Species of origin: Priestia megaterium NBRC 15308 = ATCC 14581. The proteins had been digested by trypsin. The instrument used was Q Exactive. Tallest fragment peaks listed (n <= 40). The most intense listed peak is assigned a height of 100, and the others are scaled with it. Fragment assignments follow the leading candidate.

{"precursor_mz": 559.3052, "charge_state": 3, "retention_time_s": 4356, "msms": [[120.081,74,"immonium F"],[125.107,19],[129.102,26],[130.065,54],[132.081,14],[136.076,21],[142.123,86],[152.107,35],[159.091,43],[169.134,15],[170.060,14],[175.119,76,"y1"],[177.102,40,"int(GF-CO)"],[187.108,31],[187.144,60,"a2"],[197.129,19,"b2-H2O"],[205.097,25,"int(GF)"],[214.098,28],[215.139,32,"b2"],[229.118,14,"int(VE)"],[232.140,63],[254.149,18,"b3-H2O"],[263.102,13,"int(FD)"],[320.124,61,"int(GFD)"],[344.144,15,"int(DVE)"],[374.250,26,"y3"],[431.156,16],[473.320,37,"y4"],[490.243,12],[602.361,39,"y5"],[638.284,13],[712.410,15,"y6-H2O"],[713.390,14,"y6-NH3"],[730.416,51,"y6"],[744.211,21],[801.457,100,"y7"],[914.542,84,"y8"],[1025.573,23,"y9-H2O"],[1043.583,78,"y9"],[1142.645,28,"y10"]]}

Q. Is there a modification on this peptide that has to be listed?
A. None to report.

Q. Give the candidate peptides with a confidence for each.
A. LTGFDVELAQEVAKR [very high]

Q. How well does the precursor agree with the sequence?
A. Calculated m/z: 559.3053; error: -0.2 ppm.

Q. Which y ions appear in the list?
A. y1, y3, y4, y5, y6, y7, y8, y9 and y10.

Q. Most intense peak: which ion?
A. That's y7 at m/z 801.457, in other words the last 7 residues (AQEVAKR), charge 1+.

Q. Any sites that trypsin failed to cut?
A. 1 missed: after K14.